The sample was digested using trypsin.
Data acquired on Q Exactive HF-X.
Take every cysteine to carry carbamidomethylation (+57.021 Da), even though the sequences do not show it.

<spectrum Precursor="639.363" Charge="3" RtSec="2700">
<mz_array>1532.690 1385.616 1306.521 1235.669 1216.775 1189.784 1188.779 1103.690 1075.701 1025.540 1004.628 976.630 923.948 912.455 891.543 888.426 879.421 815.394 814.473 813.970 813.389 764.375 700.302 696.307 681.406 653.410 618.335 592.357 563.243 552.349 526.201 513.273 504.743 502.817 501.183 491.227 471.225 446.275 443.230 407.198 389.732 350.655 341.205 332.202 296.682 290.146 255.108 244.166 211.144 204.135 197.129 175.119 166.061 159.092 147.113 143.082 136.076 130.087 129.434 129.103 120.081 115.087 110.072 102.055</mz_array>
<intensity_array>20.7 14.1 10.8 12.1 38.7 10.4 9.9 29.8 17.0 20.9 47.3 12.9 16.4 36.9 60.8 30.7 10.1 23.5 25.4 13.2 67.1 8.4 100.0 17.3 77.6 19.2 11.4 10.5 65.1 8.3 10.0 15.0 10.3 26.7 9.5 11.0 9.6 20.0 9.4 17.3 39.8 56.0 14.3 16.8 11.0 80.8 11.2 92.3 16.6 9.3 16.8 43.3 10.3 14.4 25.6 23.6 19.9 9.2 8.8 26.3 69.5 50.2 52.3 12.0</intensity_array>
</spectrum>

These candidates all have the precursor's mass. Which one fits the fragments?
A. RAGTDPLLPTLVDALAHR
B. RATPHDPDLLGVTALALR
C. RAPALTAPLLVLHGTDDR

Option C, RAPALTAPLLVLHGTDDR. Matched b and y ions per candidate: 1 for A, 1 for B and 22 for C.

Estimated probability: 0.99
Fragment ions: 175.119: y1; 290.146: y2; 563.243: y5; 700.302: y6; 350.655: y6++; 813.389: y7; 407.198: y7++; 912.455: y8; 1025.540: y9; 513.273: y9++; 1235.669: y11; 681.406: b7; 341.205: b7++; 389.732: b8++; 891.543: b9; 446.275: b9++; 1004.628: b10; 502.817: b10++; 1103.690: b11; 552.349: b11++; 1216.775: b12; 813.970: b16++; 592.357: b6-H2O; 296.682: b6-H2O++; 332.202: b7-H2O++; 653.410: a7; 976.630: a10; 1075.701: a11; 1188.779: a12; 211.144: int PL; 110.072: imm H; 814.473: b16++ isotope; 1189.784: a12 isotope